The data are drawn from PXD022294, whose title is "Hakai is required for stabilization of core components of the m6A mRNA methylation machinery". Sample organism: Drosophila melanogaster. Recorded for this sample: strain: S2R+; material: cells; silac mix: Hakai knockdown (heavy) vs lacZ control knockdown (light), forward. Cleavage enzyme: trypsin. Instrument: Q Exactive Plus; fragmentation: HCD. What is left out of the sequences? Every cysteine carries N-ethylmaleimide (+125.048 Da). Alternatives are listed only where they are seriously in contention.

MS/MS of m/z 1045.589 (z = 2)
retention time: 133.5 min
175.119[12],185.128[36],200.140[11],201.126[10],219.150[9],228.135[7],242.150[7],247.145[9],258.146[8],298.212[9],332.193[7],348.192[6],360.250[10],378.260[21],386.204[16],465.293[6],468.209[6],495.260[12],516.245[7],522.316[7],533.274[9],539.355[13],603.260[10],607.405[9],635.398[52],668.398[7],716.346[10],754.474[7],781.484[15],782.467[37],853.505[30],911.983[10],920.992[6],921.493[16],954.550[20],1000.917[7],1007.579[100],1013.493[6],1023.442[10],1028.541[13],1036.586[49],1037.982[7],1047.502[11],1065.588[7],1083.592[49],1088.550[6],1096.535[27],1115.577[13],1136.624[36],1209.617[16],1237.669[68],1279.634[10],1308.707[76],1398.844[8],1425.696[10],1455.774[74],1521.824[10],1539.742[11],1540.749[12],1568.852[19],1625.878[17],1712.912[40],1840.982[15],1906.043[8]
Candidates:
#1 K(+8)IQSGLFATEPELEQLIR(+10), probability 0.99
PTMs: a heavy SILAC label on K1 and a heavy SILAC label on R18
Calculated monoisotopic mass: 2089.1538 Da
Cleavages seen: 14 of 17
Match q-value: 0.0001
Neutral mass: 2089.163 Da
Residues whose order the peaks leave open: K1-I2, P11-E12, Q15-L16
Interpreted peaks: y1 at 185.128; int(IQ) at 242.150; int(SGL) at 258.146; y2 at 298.212; b3-H2O at 360.250; b3 at 378.260; int(IQSG) at 386.204; b4 at 465.293; b5 at 522.316; y4 at 539.355; a6 at 607.405; b6 at 635.398; y5 at 668.398; a7 at 754.474; y6 at 781.484; b7 at 782.467; b8 at 853.505; y16-H2O^2+ at 911.983; y16^2+ at 920.992; b9 at 954.550; y8 at 1007.579; parent-H2O^2+ at 1036.586; b10-H2O at 1065.588; b10 at 1083.592; y9 at 1136.624; y10 at 1237.669; y11 at 1308.707; y12 at 1455.774; y13 at 1568.852; y14 at 1625.878; y15 at 1712.912; y16 at 1840.982; b17 at 1906.043